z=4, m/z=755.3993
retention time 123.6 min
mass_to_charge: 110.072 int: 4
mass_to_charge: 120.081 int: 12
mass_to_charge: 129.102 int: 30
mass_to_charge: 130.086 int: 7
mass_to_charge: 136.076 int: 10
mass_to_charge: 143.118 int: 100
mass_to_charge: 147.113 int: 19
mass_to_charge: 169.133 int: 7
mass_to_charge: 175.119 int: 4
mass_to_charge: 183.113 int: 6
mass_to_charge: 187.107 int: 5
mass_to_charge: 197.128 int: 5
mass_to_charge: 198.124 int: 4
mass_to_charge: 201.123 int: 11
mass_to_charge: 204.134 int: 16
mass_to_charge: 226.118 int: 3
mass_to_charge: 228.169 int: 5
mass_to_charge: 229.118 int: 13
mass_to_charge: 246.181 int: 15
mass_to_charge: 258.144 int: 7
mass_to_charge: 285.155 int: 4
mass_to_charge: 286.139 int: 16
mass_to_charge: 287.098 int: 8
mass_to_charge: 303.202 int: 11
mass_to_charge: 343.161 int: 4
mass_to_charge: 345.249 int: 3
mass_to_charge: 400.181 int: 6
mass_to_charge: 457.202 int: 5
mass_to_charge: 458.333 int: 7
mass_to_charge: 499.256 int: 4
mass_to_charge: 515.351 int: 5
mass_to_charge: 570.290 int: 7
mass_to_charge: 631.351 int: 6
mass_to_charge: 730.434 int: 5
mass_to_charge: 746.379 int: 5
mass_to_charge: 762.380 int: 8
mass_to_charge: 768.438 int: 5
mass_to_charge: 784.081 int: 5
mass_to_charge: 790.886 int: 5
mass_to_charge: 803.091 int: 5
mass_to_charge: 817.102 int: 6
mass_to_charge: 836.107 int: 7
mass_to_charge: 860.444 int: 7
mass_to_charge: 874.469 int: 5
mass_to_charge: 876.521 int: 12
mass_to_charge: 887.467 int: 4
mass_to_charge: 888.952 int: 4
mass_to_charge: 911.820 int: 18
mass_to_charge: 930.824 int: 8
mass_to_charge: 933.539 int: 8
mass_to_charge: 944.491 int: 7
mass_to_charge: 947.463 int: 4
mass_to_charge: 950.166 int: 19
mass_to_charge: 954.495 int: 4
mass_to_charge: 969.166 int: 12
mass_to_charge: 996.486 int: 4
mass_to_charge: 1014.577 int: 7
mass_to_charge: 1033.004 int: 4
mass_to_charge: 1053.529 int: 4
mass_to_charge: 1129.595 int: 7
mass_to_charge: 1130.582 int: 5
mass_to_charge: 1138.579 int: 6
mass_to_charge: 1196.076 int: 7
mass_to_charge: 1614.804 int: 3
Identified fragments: 143.118 a1, 129.102 y1-H2O, 950.166 y26+++, 147.113 y1, 911.820 y25+++, 286.139 b2, 246.181 y2, 229.118 internal-DL, 876.521 y8, 120.081 immonium F, 201.123 internal-DL-CO, 136.076 immonium Y, 287.098 internal-DGN, 762.380 y14++, 258.144 a2, 130.086 y1-NH3, 860.444 y16++, 169.133 internal-PV-CO, 458.333 y4, 570.290 b5, 400.181 internal-DGNL, 817.102 y22+++, 197.128 internal-PV, 784.081 y21+++, 228.169 y2-H2O, 746.379 y20+++, 457.202 b4, 187.107 internal-VS, 285.155 internal-GNL, 343.161 b3, 345.249 y3
Suggested sequence: (+57.02)-IDGNLVIRPYTPVSSDDDKGFVDLVVK
Certainty: 0.50
Close rivals: ID(+57.02)GNLVIRPYTPVSSDDDKGFVDLVVK (confidence 0.15)
Positional isomers that this scan does not fully resolve.
Measured neutral mass: 3017.568 Da

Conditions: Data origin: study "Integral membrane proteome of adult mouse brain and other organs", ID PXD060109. This sample is of Mus musculus origin. Experimental condition: genotype: wild type; material: lung; extract: integral membrane fraction (carbonate-extracted); time: adult. Proteolysis was carried out with trypsin.